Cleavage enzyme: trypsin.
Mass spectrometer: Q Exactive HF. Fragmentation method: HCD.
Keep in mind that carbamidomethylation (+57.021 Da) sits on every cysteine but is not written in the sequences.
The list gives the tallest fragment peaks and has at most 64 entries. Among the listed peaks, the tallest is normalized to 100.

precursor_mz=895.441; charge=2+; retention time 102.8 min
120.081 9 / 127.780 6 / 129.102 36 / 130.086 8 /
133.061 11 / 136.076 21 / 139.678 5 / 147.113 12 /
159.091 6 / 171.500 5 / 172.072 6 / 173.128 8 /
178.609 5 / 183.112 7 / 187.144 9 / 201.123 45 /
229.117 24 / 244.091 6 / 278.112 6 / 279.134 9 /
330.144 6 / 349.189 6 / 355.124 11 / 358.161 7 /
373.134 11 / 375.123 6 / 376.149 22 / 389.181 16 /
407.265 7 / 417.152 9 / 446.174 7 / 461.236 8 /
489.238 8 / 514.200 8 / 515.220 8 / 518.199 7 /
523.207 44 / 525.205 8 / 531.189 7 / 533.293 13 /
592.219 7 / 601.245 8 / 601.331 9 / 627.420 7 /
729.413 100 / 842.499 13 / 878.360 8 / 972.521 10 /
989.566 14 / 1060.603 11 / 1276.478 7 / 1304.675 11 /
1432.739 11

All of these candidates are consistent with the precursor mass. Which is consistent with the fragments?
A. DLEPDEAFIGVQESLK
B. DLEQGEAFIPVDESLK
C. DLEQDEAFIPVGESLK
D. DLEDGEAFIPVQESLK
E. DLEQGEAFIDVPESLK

C fits best. Matches among the b and y ions: 4 for A, 5 for B, 11 for C, 5 for D and 5 for E.

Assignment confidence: 0.99
Annotation: y7 = 729.413, a2 = 201.123, y1-H2O = 129.102, b2 = 229.117, y9 = 989.566, y8 = 842.499, y5 = 533.293, y1 = 147.113, y13 = 1432.739, y10 = 1060.603, y12 = 1304.675, internal EQD-H2O = 355.124, internal EQD = 373.134, imm F = 120.081, internal EAFI = 461.236, b5 = 601.245, y1-NH3 = 130.086, b3 = 358.161, internal QD = 244.091